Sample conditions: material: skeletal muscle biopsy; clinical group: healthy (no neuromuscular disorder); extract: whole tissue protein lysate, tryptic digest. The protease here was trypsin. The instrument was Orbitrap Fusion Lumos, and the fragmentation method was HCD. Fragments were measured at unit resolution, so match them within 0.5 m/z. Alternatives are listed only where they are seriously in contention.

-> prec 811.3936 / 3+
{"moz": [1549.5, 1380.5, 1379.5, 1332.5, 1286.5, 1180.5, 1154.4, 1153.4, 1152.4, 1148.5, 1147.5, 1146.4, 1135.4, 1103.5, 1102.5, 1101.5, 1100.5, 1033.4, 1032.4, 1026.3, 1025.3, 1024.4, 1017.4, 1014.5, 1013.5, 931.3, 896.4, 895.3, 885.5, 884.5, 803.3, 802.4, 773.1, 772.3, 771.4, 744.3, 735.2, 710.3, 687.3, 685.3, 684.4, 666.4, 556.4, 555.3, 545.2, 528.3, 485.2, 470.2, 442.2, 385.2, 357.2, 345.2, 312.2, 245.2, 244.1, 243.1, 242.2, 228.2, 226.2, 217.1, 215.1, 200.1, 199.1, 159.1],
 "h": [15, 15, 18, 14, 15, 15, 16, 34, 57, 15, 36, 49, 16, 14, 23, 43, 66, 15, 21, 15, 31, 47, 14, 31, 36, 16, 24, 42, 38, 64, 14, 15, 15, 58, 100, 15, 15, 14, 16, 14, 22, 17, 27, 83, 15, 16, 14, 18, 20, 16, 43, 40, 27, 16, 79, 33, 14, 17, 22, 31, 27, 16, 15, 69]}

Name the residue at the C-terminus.
Lysine (K)

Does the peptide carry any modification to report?
The answer is no.

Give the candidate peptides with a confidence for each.
VKCENLGGESEWSEISEPITPK
How sure: near certain

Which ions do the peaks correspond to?
244.1 is y2, 345.2 is y3, 555.3 is y5, 684.4 is y6, 771.4 is y7, 884.5 is y8, 1013.5 is y9, 1100.5 is y10, 1286.5 is y11, 228.2 is b2, 687.3 is b6, 744.3 is b7, 1017.4 is b10, 1146.4 is b11, 1332.5 is b12, 710.3 is b13++, 226.2 is y2-H2O, 442.2 is b4-H2O, 200.1 is a2, 159.1 is W immonium, 556.4 is y5 13C, 772.3 is y7 13C, 885.5 is y8 13C, 1101.5 is y10 13C, 1147.5 is b11 13C

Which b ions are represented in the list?
b2, b6, b7, b10, b11, b12 and b13.

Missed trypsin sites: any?
Missed cleavage count: 1; located after K2.

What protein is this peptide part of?
Titin (TTN, Q8WZ42), residues 31826 to 31847.